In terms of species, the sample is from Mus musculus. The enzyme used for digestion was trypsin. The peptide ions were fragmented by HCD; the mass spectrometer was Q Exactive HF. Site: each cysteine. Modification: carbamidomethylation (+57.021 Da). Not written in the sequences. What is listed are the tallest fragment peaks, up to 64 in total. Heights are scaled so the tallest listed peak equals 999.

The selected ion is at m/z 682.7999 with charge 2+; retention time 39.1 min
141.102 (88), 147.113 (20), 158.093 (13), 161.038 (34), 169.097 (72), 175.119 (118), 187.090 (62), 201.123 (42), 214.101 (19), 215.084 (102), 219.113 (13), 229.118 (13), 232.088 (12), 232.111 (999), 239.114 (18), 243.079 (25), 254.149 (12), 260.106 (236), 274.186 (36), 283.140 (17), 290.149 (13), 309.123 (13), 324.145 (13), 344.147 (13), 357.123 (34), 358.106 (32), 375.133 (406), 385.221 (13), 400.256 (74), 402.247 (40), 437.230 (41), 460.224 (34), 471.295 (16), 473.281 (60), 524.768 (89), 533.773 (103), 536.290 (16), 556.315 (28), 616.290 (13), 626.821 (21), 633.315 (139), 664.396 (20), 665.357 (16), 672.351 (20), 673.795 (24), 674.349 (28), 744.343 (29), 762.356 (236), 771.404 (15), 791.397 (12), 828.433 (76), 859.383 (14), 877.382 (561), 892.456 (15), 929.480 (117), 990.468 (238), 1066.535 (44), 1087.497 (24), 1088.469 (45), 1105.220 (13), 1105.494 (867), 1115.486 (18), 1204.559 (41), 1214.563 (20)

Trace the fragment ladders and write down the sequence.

Precursor m/z 682.7999 at 2+ works out to 1363.585 Da neutral mass.

y ladder, starting at 19.018 for water plus a proton, read from the C-terminus:
y1 175.119: +156.101 = R
y2 274.186: +99.067 = V
y3 402.247: +128.061 = Q
y4 473.281: +71.034 = A
y5 633.315: +160.034 = C(+57.02)
y6 762.356: +129.041 = E
y7 877.382: +115.026 = D
y8 990.468: +113.086 = L/I
y9 1105.494: +115.026 = D
y10 1204.559: +99.065 = V
From the final y ion to the whole peptide (MH+): 160.03 = C(+57.02)

b ions: N-terminus first, starting mass one proton (1.007):
b2 260.106: +259.099 = a mass that would fit C(+57.02) + V, or M + Q
b3 375.133: +115.027 = D

The sequence assigned to this spectrum is CVDIDECAQVR, and its computed mass is 1363.586 Da. The steps do not tell L from I, so the letters chosen there are not shown by the ladders.

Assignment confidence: 0.99
Fragment annotation: 175.119: y1 | 274.186: y2 | 402.247: y3 | 473.281: y4 | 633.315: y5 | 762.356: y6 | 877.382: y7 | 990.468: y8 | 1105.494: y9 | 1204.559: y10 | 260.106: b2 | 375.133: b3 | 158.093: y1-NH3 | 385.221: y3-NH3 | 616.290: y5-NH3 | 744.343: y6-H2O | 1088.469: y9-NH3 | 357.123: b3-H2O | 232.111: a2 | 673.795: precursor-H2O^2 | 201.123: internal DI-CO | 229.118: internal DI | 344.147: internal DID